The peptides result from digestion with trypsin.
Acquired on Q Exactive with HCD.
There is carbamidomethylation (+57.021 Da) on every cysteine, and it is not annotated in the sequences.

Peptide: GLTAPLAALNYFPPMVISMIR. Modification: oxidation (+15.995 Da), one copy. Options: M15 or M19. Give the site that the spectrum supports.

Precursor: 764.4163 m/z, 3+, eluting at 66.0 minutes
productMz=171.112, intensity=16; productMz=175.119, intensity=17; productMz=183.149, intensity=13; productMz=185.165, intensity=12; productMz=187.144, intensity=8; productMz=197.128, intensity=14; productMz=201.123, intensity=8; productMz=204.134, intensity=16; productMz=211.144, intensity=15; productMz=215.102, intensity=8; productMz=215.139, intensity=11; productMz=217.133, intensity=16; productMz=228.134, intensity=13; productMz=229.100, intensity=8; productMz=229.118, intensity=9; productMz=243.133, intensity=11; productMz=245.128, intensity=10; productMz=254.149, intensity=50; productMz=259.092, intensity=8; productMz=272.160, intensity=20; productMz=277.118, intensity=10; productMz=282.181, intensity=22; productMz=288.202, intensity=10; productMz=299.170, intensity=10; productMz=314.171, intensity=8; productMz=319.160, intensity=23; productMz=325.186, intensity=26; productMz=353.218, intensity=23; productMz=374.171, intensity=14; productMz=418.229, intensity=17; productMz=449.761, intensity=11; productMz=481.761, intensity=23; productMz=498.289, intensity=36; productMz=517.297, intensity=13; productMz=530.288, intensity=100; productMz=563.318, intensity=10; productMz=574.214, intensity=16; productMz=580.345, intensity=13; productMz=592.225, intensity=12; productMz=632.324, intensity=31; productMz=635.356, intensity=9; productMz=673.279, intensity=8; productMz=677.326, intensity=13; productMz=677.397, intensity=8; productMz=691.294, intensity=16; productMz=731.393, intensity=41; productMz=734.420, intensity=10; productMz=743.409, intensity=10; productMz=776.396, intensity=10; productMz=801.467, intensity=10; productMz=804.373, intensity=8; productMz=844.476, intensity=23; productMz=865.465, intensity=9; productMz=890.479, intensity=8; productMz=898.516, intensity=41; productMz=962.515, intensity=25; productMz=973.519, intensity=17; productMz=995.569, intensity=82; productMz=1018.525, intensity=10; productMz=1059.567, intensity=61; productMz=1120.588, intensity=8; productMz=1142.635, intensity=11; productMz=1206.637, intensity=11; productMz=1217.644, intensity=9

It is M19, and not M15, that fits y5 at 635.356 and y6 at 734.420. The modification is placed on M19, which gives GLTAPLAALNYFPPMVISM[Oxidation]IR.

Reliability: firm, 99%
Peaks accounted for:
ion	m/z
y9(2+)	530.288
y9-64	995.569
y9	1059.567
b3-18	254.149
y8-64	898.516
y9-64(2+)	498.289
b4-18	325.186
y8	962.515
int(APLA)	353.218
y8(2+)	481.761
int(APL)	282.181
b3	272.160
y1	175.119
b2	171.112
int(PLAALN)	580.345
y8-64(2+)	449.761
y10-64	1142.635
y10	1206.637
y6	734.420
int(ALN)	299.170
y7-64	801.467
y2	288.202
y7	865.465
y5	635.356
b8-18	677.397